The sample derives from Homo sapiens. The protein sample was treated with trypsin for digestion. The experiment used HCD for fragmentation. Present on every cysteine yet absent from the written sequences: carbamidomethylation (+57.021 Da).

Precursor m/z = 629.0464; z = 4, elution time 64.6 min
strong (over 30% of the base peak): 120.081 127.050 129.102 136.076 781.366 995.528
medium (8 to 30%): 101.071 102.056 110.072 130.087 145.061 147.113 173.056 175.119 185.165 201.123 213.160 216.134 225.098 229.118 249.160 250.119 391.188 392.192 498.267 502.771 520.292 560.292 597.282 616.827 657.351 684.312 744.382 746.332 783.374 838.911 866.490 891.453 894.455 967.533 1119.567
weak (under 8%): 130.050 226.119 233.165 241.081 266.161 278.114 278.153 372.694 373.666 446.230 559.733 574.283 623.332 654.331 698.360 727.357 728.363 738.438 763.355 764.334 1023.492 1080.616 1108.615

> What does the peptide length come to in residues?
21 residues in total.

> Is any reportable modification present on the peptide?
No, there is none to report.

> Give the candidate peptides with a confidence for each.
- GDSKKDDEENYLDLFSHKNMK: almost certain

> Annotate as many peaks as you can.
147.113 [y1+], 278.153 [y2+], 392.192 [y3+], 520.292 [y4+], 657.351 [y5+], 744.382 [y6+], 372.694 [y6++], 891.453 [y7+], 446.230 [y7++], 502.771 [y8++], 1119.567 [y9+], 616.827 [y10++], 698.360 [y11++], 173.056 [b2+], 746.332 [b7+], 373.666 [b7++], 559.733 [b10++], 129.102 [y1-H2O+], 130.087 [y1-NH3+], 727.357 [y6-NH3+], 498.267 [b5-H2O+], 145.061 [a2+], 102.056 [imm. E], 110.072 [imm. H], 120.081 [imm. F], 136.076 [imm. Y]

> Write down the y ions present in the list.
y1, y2, y3, y4, y5, y6, y7, y8, y9, y10 and y11.

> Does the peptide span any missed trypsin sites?
After K4, K5 and K18; 3 in total.

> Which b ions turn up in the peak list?
b2, b7 and b10.

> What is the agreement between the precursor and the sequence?
Compared with the calculated m/z (629.0458), the error amounts to +1.0 ppm.